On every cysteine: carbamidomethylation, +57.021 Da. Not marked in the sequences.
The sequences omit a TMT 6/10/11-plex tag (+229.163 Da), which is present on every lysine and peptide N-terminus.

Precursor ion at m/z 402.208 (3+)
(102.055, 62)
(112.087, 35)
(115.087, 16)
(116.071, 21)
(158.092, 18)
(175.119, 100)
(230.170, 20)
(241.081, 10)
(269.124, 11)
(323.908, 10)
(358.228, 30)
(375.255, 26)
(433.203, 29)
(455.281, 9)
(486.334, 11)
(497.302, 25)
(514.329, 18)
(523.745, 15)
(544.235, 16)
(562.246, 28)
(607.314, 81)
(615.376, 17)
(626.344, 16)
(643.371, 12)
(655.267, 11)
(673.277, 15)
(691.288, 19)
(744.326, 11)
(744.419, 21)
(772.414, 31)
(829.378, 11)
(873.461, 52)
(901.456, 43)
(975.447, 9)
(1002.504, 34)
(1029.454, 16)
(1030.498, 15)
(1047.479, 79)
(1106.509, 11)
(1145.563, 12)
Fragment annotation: 102.055 -> imm. E, 112.087 -> imm. R-NH3, 158.092 -> y1-NH3, 175.119 -> y1, 230.170 -> tag ion, 358.228 -> b1, 433.203 -> y3, 486.334 -> a2, 497.302 -> b2-NH3, 514.329 -> b2, 544.235 -> y4-H2O, 562.246 -> y4, 615.376 -> a3, 626.344 -> b3-NH3, 643.371 -> b3, 673.277 -> y5-H2O, 691.288 -> y5, 744.419 -> a4, 772.414 -> b4, 829.378 -> y6-H2O, 873.461 -> a5, 901.456 -> b5, 1002.504 -> a6, 1030.498 -> b6
Possible peptides: {"QREEEER": "99%"}
Modifications: only the fixed ones; Calculated mass: 1203.6047 Da; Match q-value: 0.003; Neutral mass: 1203.602 Da

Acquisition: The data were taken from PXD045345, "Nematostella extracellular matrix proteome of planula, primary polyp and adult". The sample was obtained from Nematostella vectensis. The sample: material: decellularized mesoglea (extracellular matrix). Proteolytic enzyme: trypsin. Measurements were performed with Q Exactive as the instrument.